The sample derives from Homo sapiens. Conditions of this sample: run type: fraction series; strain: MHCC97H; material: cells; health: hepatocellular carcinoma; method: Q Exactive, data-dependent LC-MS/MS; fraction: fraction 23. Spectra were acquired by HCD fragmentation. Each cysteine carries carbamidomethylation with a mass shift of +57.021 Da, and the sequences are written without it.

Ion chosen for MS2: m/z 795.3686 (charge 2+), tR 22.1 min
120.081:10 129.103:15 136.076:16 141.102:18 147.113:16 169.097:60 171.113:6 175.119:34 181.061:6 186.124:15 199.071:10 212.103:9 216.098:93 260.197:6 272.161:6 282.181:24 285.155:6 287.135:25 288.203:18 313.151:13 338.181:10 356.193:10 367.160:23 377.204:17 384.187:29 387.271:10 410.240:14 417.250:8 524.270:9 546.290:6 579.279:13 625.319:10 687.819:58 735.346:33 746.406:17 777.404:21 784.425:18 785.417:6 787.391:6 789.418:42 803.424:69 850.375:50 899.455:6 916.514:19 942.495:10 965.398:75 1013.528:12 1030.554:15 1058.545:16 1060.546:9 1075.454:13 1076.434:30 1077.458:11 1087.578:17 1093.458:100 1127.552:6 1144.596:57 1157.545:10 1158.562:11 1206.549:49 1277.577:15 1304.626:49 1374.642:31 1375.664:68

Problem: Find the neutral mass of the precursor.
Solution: That works out to 1588.723 Da: (m/z − 1.00728) × 2.

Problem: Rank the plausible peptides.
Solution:
* TNPAIQN(+0.98)DFSYYR - 0.99

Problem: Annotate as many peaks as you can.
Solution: 120.081: Imm-F, 136.076: Imm-Y, 141.102: internal PA-28, 169.097: internal PA, 175.119: y1, 199.071: b2-17, 212.103: internal NP, 216.098: b2, 282.181: internal PAI, 285.155: a3, 313.151: b3, 338.181: y2, 356.193: a4, 367.160: b4-17, 384.187: b4, 410.240: internal PAIQ, 687.819: y11(2+), 735.346: y5, 850.375: y6, 965.398: y7, 1075.454: y8-18, 1076.434: y8-17, 1093.458: y8, 1206.549: y9, 1277.577: y10, 1374.642: y11